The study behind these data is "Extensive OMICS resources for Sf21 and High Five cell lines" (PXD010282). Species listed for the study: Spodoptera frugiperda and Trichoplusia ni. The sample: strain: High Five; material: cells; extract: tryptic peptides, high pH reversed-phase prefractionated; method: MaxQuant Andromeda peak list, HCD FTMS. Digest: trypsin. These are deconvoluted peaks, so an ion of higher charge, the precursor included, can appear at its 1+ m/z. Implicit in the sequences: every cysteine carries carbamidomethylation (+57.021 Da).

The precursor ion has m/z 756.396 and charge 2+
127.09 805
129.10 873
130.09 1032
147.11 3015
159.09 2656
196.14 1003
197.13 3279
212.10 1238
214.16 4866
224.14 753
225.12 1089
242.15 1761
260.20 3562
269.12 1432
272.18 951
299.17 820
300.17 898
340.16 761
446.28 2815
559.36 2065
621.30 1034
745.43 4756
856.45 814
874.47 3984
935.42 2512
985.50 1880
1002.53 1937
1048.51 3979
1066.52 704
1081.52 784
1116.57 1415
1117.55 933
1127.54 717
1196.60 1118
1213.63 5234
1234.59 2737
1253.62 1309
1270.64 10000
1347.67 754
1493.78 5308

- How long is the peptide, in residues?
  13 amino acid residues.

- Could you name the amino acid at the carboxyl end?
  That is lysine (K).

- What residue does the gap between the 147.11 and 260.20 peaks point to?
  The spacing of 113.09 matches leucine or isoleucine (L/I), whose residue mass is 113.08.

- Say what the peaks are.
  m/z 147.11: y1
m/z 260.20: y2
m/z 446.28: y3
m/z 559.36: y4
m/z 745.43: y6
m/z 874.47: y7
m/z 1002.53: y8
m/z 1116.57: y9
m/z 1213.63: y10
m/z 1270.64: y11
m/z 242.15: b2
m/z 299.17: b3
m/z 1066.52: b10
m/z 129.10: y1-18
m/z 130.09: y1-17
m/z 856.45: y7-18
m/z 985.50: y8-17
m/z 1196.60: y10-17
m/z 1253.62: y11-17
m/z 224.14: b2-18
m/z 225.12: b2-17
m/z 621.30: b6-17
m/z 935.42: b9-18
m/z 1048.51: b10-18
m/z 1234.59: b11-18
m/z 1347.67: b12-18
m/z 214.16: a2
m/z 212.10: PN internal
m/z 269.12: GPN internal
m/z 272.18: LW-28 internal
m/z 300.17: LW internal
m/z 340.16: PNQ internal
m/z 159.09: imm W

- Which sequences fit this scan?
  {"QLGPNQEGELWIK": "secure"}

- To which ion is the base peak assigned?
  mz=1270.64; ion=y11; description=the last 11 residues (GPNQEGELWIK), charge 1+

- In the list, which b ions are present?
  b2, b3 and b10.

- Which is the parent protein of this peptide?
  Luciferin 4-monooxygenase (LOC113504704, A0A7E5WQI4, Trichoplusia ni), residues 379 to 391.